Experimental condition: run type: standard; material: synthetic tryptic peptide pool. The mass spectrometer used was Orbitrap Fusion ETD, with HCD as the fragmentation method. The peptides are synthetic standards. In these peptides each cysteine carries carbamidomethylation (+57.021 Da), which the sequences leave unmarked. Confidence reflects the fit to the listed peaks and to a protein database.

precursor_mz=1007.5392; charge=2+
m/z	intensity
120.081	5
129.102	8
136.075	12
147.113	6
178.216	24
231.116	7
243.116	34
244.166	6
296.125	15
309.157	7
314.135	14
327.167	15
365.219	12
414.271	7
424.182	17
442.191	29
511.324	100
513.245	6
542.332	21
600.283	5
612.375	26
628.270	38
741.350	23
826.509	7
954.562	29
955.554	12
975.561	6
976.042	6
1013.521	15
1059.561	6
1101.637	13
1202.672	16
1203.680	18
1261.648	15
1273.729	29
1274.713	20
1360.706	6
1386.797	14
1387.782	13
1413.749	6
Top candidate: DPTQWIATFGATITPPAVK (confidence 0.99)
Elemental formula: C94H144N22O27
Share of listed intensity explained: 75%
Bonds covered: 12 of 18
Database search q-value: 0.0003
Measured neutral mass: 2013.064 Da
Residues the ladder does not order: D1-T3, G10-A11, T12-I13, P16-V18
What each peak is: y5 = 511.324, b5 = 628.270, y13 = 1273.729, y10 = 954.562, b4 = 442.191, y6 = 612.375, b6 = 741.350, y13 isotope = 1274.713, y12 isotope = 1203.680, b4-H2O = 424.182, y12 = 1202.672, b3-H2O = 296.125, int. PTQ = 327.167, y14 = 1386.797, b3 = 314.135, y11 = 1101.637, y14 isotope = 1387.782, int. PPAV = 365.219, y10 isotope = 955.554, y1-H2O = 129.102, int. PTQ-H2O = 309.157, y4 = 414.271, y8 = 826.509, y1 = 147.113, int. PTQW = 513.245, a5 = 600.283, Imm-F = 120.081